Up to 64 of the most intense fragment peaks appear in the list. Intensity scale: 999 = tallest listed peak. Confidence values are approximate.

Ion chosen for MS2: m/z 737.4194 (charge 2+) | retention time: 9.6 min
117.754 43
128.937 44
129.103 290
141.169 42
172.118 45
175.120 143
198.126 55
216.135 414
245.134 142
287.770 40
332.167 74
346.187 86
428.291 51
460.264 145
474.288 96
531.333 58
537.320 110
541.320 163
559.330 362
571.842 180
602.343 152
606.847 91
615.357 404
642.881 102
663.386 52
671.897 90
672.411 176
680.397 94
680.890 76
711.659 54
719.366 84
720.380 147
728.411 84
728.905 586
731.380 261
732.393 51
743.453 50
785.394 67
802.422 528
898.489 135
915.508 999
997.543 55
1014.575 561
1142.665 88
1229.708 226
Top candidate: MLSKVLAEQKRGN
ID confidence: confident, 99%
Modifications: none; Elemental formula: C62H112N20O19S; Monoisotopic mass: 1472.8133 Da; Share of listed intensity explained: 84%; Bond coverage: 11 of 12; Protein match: Interconverting Keto-and Enol-Groups (DEACI_1564, A0A8S0W887); Protein positions: 56-68; Organism: Acididesulfobacillus acetoxydans; Observed mass: 1472.824 Da; Order taken from the database: G12-N13
Peaks accounted for: 198.126 = internal SK-H2O | 216.135 = internal SK | 245.134 = b2 | 332.167 = b3 | 346.187 = y3 | 428.291 = internal LSKV | 460.264 = b4 | 474.288 = y4 | 531.333 = a5 | 541.320 = b5-H2O | 559.330 = b5 | 571.842 = y10^2+ | 602.343 = y5 | 606.847 = y11-NH3^2+ | 615.357 = y11^2+ | 642.881 = b11^2+ | 663.386 = y12-NH3^2+ | 671.897 = y12^2+ | 672.411 = b6 | 728.411 = prec-H2O^2+ | 728.905 = prec-NH3^2+ | 731.380 = y6 | 743.453 = b7 | 785.394 = y7-NH3 | 802.422 = y7 | 898.489 = y8-NH3 | 915.508 = y8 | 997.543 = y9-NH3 | 1014.575 = y9 | 1142.665 = y10 | 1229.708 = y11

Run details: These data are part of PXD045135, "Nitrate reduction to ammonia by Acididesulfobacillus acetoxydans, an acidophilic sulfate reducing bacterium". Organism of origin: Acididesulfobacillus acetoxydans. Experimental condition: strain: DSM 29876; material: cells; medium: anoxic basal medium with glycerol and yeast extract; time: mid-exponential phase; treatment: sulfate as electron acceptor (20 mM sulfate). Enzyme: trypsin. MS/MS on Orbitrap Exploris 480, fragmentation by HCD.